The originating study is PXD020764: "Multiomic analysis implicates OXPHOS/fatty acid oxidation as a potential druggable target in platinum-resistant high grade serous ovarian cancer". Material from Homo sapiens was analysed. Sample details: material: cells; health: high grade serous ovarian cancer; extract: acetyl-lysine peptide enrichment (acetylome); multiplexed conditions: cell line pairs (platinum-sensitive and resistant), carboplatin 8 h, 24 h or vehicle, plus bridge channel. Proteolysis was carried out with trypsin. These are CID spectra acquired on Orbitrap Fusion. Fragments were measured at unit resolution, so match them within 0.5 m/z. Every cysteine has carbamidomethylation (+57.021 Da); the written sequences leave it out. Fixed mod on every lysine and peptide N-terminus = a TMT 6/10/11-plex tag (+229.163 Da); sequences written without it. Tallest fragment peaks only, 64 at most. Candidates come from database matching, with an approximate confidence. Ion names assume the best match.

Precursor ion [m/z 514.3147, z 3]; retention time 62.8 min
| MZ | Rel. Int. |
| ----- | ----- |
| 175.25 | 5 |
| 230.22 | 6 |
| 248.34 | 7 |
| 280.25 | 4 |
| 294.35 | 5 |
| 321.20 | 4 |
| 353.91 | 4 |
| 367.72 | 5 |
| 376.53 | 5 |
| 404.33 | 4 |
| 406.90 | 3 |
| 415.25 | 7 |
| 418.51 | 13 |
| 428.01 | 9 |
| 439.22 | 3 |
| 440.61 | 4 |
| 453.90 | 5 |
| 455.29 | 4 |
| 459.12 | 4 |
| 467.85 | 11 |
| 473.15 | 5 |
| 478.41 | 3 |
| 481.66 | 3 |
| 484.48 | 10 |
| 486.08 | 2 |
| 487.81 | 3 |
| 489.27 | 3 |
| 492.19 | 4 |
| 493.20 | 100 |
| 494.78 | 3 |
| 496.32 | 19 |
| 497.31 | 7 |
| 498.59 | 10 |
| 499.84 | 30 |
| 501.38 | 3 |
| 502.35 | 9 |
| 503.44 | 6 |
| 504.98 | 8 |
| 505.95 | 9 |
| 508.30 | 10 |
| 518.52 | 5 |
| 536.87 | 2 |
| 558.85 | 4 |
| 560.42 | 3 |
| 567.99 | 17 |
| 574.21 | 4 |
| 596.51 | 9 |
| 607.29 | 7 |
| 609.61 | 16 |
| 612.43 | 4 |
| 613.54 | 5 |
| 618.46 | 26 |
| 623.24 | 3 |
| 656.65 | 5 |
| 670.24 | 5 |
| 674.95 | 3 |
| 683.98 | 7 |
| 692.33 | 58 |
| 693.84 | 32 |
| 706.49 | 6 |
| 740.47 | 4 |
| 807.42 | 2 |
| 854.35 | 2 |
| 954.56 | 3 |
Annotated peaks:
m/z 353.91: y6(2+)
m/z 404.33: y7(2+)
m/z 418.51: b3(2+)
m/z 467.85: b4(2+)
m/z 508.30: p-18(3+)
m/z 567.99: b6(2+)
m/z 607.29: y5
m/z 609.61: b7-18(2+)
m/z 618.46: b7(2+)
m/z 683.98: b8(2+)
m/z 807.42: y7
m/z 954.56: y8
Proposed peptides:
1. KFTVTVTMR | 99%
Molecular formula: C64[13C]8H123N15[15N]2O17S
Backbone bonds with an ion: 7 of 8
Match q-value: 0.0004
Order not shown by the fragments: T5-V6